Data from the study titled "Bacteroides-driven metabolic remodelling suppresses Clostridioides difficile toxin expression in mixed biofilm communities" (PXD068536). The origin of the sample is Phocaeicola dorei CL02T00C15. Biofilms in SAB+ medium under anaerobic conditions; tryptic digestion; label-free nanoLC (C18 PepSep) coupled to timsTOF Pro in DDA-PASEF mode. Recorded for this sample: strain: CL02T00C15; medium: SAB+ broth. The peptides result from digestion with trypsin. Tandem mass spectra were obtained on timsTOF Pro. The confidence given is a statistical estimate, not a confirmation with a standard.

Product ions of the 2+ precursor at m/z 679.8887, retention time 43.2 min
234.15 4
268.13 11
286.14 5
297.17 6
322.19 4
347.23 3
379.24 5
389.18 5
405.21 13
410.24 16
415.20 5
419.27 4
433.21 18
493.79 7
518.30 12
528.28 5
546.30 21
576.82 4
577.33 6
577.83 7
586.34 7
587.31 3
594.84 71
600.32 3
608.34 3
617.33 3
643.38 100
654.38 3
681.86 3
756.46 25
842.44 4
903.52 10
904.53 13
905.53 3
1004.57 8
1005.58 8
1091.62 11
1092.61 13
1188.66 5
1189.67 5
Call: AVPSTFIPQAISK, 0.99
Mass error: +1.7 ppm; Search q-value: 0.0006
What each peak is: 234.15 = y_2; 347.23 = y_3; 643.38 = y_6; 322.19 = y_6 2+; 756.46 = y_7; 903.52 = y_8; 1004.57 = y_9; 1091.62 = y_10; 1188.66 = y_11; 594.84 = y_11 2+; 493.79 = y_9-H2O 2+; 433.21 = internal-PSTF; 1005.58 = y_9 isotope; 1189.67 = y_11 isotope